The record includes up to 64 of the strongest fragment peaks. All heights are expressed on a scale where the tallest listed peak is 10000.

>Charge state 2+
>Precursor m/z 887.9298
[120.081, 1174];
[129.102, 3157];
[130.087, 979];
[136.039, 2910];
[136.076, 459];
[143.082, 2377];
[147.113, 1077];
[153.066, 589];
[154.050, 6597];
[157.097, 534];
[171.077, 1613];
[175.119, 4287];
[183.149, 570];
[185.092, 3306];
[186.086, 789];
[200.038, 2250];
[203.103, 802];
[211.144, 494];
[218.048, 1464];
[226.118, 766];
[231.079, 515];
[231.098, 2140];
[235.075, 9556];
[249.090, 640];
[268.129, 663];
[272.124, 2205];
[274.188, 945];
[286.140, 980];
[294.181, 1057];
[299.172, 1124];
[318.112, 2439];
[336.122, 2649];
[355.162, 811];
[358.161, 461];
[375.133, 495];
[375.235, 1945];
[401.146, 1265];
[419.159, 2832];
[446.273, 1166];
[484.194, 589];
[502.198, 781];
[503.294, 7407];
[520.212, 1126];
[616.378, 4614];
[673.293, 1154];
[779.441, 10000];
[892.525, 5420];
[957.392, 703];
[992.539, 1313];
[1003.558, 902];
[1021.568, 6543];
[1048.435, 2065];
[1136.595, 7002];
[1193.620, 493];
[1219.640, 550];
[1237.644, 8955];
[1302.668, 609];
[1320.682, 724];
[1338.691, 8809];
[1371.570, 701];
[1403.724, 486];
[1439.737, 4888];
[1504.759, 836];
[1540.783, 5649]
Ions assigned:
- Y immonium, 136.076
- b2-64, 171.077
- y1, 175.119
- internal-TT-18, 185.092
- internal-TT, 203.103
- internal-M[Oxidation]T-18, 231.079
- b2, 235.075
- internal-M[Oxidation]T, 249.090
- b3-64, 272.124
- y2, 274.188
- b3-18, 318.112
- b3, 336.122
- internal-DEI, 358.161
- y3, 375.235
- b4-18, 419.159
- y4, 446.273
- y5, 503.294
- b5-18, 520.212
- y6, 616.378
- y7, 779.441
- y8, 892.525
- y9-18, 1003.558
- y9, 1021.568
- y10, 1136.595
- y11-18, 1219.640
- y11, 1237.644
- y12-18, 1320.682
- y12, 1338.691
- y13, 1439.737
- y14, 1540.783
Top hit: SM[Oxidation]TTTTDEIYLGATVR
How sure: 0.99
Modifications: oxidation on M2
Elemental formula: C74H123N19O29S
Precursor mass error: -0.2 ppm
Share of listed intensity explained: 71%
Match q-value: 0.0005
Observed mass: 1773.845 Da
Order taken from the database: S1-M2

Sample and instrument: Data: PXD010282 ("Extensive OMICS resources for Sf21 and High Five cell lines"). Species listed for the study: Spodoptera frugiperda and Trichoplusia ni. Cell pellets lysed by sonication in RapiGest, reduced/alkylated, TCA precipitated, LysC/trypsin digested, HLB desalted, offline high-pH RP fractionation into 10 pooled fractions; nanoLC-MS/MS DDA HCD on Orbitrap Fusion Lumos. Sample details: strain: Sf21; material: cells; extract: tryptic peptides, high pH reversed-phase prefractionated; method: MaxQuant Andromeda peak list, HCD FTMS. Protein digestion was performed with trypsin. Fragment peaks have been charge-reduced to 1+ wherever their charge could be determined.